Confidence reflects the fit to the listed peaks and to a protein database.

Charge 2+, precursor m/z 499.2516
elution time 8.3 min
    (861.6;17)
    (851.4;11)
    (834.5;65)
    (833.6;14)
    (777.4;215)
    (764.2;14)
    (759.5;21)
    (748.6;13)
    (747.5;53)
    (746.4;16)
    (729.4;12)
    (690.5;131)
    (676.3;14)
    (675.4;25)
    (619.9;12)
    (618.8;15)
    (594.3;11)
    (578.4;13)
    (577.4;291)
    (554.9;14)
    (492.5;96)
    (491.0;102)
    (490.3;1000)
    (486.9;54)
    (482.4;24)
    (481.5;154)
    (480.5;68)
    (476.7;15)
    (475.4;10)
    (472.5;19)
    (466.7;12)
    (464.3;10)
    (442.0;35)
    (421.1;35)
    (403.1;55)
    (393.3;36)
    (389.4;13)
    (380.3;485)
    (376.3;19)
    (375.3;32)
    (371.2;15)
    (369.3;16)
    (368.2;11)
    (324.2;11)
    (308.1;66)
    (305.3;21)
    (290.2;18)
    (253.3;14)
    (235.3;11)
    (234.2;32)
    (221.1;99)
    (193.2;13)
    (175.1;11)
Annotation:
y2	234.2
y3	305.3
y6	577.4
y7	690.5
y8	777.4
b2	221.1
b3	308.1
b4	421.1
y8-18	759.5
y8-18^2+	380.3
b4-18	403.1
b7-18	675.4
b8-17	747.5
a4	393.3
y6 isotope	578.4
b8-17 isotope	748.6
Shortlist: {"YGSLSNAASK": 0.99}
PTMs: none | Chemical formula: C42H68N12O16 | Calculated mass: 996.4876 Da | Bonds covered: 5 of 9 | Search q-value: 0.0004 | Measured neutral mass: 996.489 Da

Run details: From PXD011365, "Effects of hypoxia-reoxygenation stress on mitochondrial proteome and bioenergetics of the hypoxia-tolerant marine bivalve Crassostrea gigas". Sample species: Magallana gigas. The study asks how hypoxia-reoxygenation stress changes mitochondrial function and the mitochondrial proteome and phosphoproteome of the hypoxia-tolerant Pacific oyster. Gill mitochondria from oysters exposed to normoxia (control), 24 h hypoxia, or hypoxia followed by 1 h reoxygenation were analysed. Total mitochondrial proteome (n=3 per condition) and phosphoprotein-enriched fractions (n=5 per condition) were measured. The sample: material: gill mitochondria. Proteins were digested with trypsin. Fragmentation mode: CID. Fragments were measured at unit resolution, so match them within 0.5 m/z.